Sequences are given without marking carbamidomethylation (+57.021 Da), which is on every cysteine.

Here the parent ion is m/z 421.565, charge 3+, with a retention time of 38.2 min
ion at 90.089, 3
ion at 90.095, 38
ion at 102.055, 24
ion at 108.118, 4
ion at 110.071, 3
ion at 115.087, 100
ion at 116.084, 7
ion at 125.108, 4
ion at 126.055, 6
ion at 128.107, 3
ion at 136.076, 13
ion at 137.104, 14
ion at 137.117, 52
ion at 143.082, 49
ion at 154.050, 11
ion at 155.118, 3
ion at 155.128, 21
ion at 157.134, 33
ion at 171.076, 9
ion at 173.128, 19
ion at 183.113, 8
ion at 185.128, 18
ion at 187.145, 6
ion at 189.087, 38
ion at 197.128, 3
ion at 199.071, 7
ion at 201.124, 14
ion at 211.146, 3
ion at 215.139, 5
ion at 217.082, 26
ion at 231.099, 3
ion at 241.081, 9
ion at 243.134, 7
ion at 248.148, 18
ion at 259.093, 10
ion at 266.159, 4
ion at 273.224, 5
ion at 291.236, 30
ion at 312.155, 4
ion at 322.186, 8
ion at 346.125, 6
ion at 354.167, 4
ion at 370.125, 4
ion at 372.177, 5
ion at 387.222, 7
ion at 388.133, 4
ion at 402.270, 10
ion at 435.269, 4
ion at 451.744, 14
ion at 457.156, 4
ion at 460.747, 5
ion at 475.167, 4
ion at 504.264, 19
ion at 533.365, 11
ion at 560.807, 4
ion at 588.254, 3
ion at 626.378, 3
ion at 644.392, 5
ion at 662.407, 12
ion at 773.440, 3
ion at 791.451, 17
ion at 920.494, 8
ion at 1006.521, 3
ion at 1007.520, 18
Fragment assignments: 155.13 (y1 +K[+8.0142]); 291.24 (y2 +K[+8.0142]); 533.37 (y4 +LE); 662.41 (y5 +E); 791.45 (y6 +E); 920.49 (y7 +E); 460.75 (y7^2+); 1007.52 (y8 +S); 504.26 (y8^2+); 560.81 (y9^2+ +L); 143.08 (b2 +AA); 137.12 (y1-H2O); 273.22 (y2-H2O); 402.27 (y3-H2O); 644.39 (y5-H2O); 773.44 (y6-H2O); 387.22 (y6-H2O^2+); 451.74 (y7-H2O^2+); 115.09 (a2); 157.13 (int. AL-CO); 173.13 (int. LS-CO); 183.11 (int. LS-H2O); 185.13 (int. AL); 189.09 (int. SE-CO); 199.07 (int. SE-H2O); 201.12 (int. LS); 215.14 (int. EL-CO); 217.08 (int. SE); 231.10 (int. EE-CO); 241.08 (int. EE-H2O); 243.13 (int. EL); 248.15 (int. EK[+8.0142]-H2O); 259.09 (int. EE); 266.16 (int. EK[+8.0142]); 346.13 (int. SEE); 354.17 (int. EEL-H2O); 370.13 (int. EEE-H2O); 372.18 (int. EEL); 388.13 (int. EEE); 475.17 (int. SEEE); 102.06 (Imm-E)
Interpretation: AALSEEELEK[+8.0142]K[+8.0142], 99%
Mods: a heavy SILAC label on K10 and a heavy SILAC label on K11
Molecular formula: C41[13C]12H91N9[15N]4O21
Theoretical neutral mass: 1261.6736 Da
Matched intensity: 80%
Backbone bonds with an ion: 8 of 10
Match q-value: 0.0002
Precursor neutral mass: 1261.673 Da
Residues whose order the peaks leave open: L8-E9

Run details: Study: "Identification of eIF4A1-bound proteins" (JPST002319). The analysed material came from Homo sapiens. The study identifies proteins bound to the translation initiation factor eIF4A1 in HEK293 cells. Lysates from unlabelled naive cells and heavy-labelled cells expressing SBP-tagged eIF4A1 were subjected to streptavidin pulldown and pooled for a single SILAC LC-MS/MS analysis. Experimental condition: strain: HEK293; material: cells; extract: streptavidin pulldown; silac mix: light naive cells vs heavy SBP-tagged eIF4A1-expressing cells. The digesting enzyme was trypsin. Analysis was carried out on Q Exactive.